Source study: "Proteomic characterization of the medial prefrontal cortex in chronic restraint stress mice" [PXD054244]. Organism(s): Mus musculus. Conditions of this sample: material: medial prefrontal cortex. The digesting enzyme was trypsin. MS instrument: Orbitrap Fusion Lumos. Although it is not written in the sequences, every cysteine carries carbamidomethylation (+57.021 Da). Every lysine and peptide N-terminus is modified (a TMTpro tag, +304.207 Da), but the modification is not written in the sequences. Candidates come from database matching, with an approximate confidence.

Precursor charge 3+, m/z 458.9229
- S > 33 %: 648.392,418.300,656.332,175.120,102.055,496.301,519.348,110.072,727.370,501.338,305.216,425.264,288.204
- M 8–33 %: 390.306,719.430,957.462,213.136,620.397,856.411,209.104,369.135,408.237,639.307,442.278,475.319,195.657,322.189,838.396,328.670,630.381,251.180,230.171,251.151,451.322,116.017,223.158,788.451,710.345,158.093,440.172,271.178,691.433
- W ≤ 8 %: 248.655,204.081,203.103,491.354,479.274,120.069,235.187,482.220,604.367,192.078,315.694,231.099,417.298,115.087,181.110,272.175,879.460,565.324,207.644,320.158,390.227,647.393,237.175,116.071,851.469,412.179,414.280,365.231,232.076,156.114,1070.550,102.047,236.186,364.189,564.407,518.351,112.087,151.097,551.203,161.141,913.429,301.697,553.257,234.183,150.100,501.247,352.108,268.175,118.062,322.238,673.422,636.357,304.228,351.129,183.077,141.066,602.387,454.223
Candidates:
* LTEACAHLR (prob. 99%)
Modified residues: only the fixed ones | Molecular formula: C52[13C]7H100N16[15N]2O17S | Calculated monoisotopic mass: 1373.7410 Da | Error: +4.3 ppm | Backbone bonds with an ion: 8 of 8 | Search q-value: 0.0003 | Protein: Chronophin (Pdxp, P60487) | Residues: 155-163 | Species: Mus musculus | Neutral mass: 1373.747 Da | Stretches of unproven order: none
Matched peaks: 102.055 [imm(E)], 110.072 [imm(H)], 112.087 [imm(R-NH3)], 158.093 [y1-NH3], 175.120 [y1], 181.110 [internal AH-CO], 203.103 [internal TE-CO], 204.081 [internal AC-CO], 209.104 [internal AH], 213.136 [y3(2+)], 223.158 [internal HL-CO], 231.099 [internal TE], 232.076 [internal AC], 248.655 [y4(2+)], 251.151 [internal HL], 271.178 [y2-NH3], 288.204 [y2], 305.216 [intact tag], 320.158 [y5-NH3(2+)], 322.189 [internal AHL], 328.670 [y5(2+)], 364.189 [y6(2+)], 369.135 [internal CAH], 390.306 [a1], 408.237 [y3-NH3], 418.300 [b1], 425.264 [y3], 440.172 [internal ACAH], 479.274 [y4-NH3], 482.220 [internal CAHL], 491.354 [a2], 496.301 [y4], 501.338 [b2-H2O], 519.348 [b2], 620.397 [a3], 630.381 [b3-H2O], 639.307 [y5-NH3], 648.392 [b3], 656.332 [y5], 691.433 [a4], 710.345 [y6-NH3], 719.430 [b4], 727.370 [y6], 838.396 [y7-H2O], 851.469 [a5], 856.411 [y7], 879.460 [b5], 957.462 [y8]